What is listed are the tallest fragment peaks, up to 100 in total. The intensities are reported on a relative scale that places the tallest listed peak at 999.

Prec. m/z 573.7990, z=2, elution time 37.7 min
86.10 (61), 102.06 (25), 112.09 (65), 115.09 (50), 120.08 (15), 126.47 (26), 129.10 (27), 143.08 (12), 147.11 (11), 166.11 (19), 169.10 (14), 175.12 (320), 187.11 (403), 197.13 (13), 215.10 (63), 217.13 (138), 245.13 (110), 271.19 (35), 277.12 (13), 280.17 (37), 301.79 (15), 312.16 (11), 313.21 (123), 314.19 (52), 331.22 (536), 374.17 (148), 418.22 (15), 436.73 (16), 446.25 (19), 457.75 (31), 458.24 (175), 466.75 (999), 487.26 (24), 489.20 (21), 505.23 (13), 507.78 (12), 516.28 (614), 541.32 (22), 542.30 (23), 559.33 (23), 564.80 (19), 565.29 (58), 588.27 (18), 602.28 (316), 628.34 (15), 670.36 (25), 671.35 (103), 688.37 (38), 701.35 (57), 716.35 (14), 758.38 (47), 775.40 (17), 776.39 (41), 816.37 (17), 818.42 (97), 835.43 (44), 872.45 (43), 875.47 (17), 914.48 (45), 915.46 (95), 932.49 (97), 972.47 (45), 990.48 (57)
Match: DVPFEIDRR
P(correct): 99%
Other possibilities: n/a
Mods: none
Molecular formula: C50H79N15O16
Theoretical neutral mass: 1145.5829 Da
Share of listed intensity explained: 92%
Cleavages seen: 8 of 8
From protein: Alkaline phosphatase (SMACR_01952, A0A8S8ZLL2)
Position in protein: 301-309
Precursor neutral mass: 1145.583 Da
Order not shown by the fragments: none
Fragment ions:
86.10  imm L/I
102.06  imm E
112.09  imm R-NH3
120.08  imm F
175.12  y1
187.11  a2
197.13  internal-VP
215.10  b2
217.13  internal-PF-CO
245.13  internal-PF
277.12  internal-FE
280.17  y4(2+)
312.16  b3
313.21  y2-H2O
314.19  y2-NH3
331.22  y2
374.17  internal-PFE
418.22  y6(2+)
446.25  y3
457.75  y7-H2O(2+)
458.24  y7-NH3(2+)
466.75  y7(2+)
487.26  internal-PFEI
505.23  internal-FEID
507.78  y8-NH3(2+)
516.28  y8(2+)
541.32  y4-H2O
542.30  y4-NH3
559.33  y4
564.80  prec-H2O(2+)
565.29  prec-NH3(2+)
588.27  b5
602.28  internal-PFEID
670.36  y5-H2O
671.35  y5-NH3
688.37  y5
701.35  b6
758.38  internal-PFEIDR
816.37  b7
818.42  y6-NH3
835.43  y6
914.48  y7-H2O
915.46  y7-NH3
932.49  y7
972.47  b8

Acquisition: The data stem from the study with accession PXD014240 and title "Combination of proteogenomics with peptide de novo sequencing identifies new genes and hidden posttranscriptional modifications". Organism: Sordaria macrospora. Sample details: strain: R19027 (wild type); genotype: wild type; genome: PRJNA391581; material: mycelium; time: 7 days; medium: BMM liquid medium; method: trypsin digestion, pH 8. Digested with trypsin.